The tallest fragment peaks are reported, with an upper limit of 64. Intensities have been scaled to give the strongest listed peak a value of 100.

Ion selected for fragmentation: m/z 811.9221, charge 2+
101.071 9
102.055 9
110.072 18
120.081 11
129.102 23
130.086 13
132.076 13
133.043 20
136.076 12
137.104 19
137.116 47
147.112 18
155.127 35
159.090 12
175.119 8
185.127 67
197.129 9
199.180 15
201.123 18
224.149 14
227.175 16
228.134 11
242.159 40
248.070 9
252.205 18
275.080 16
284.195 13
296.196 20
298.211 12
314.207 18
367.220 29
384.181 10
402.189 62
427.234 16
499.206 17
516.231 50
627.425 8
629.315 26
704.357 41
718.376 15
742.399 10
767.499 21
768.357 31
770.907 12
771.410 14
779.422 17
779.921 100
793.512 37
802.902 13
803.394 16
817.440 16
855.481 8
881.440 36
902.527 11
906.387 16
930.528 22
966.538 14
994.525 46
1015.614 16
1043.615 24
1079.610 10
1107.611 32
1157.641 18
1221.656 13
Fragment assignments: [(155.13, "y1 +K[+8.0142]"), (242.16, "y2 +S"), (402.19, "y3 +C[+57.0215]"), (516.23, "y4 +N"), (629.32, "y5 +I"), (742.40, "y6 +I"), (855.48, "y7 +I"), (427.23, "b3 +R[+10.0083]IM[+15.9949]"), (768.36, "b6 +PED"), (881.44, "b7 +I"), (994.53, "b8 +I"), (1107.61, "b9 +I"), (1221.66, "b10 +N"), (137.12, "y1-18"), (224.15, "y2-18"), (384.18, "y3-18"), (499.21, "y4-17"), (704.36, "b6-64"), (817.44, "b7-64"), (930.53, "b8-64"), (1043.62, "b9-64"), (252.21, "a2"), (1079.61, "a9"), (779.92, "precursor-64^2"), (102.06, "Imm-E"), (133.04, "Imm-C(cam)")]
Rank 1: R[+10.0083]IM[+15.9949]PEDIIINC[+57.0215]SK[+8.0142]
Estimated probability: 0.99
Modified residues: a heavy SILAC label on R1, oxidation on M3, carbamidomethylation on C11 and a heavy SILAC label on K13; Chemical formula: C55[13C]12H117N13[15N]6O22S2; Explained intensity: 54%; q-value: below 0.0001; Organism: Homo sapiens

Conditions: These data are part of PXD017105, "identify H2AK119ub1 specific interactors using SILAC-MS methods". Material from Homo sapiens was analysed. Conditions of this sample: strain: HEK293T; material: nuclear extract pull-down; extract: mononucleosome pull-down, in-gel digest; bait: H2AK119ub1 mononucleosome and unmodified H2A mononucleosome mixed. Digested with trypsin. The instrument in this experiment was Q Exactive; ions were fragmented by HCD.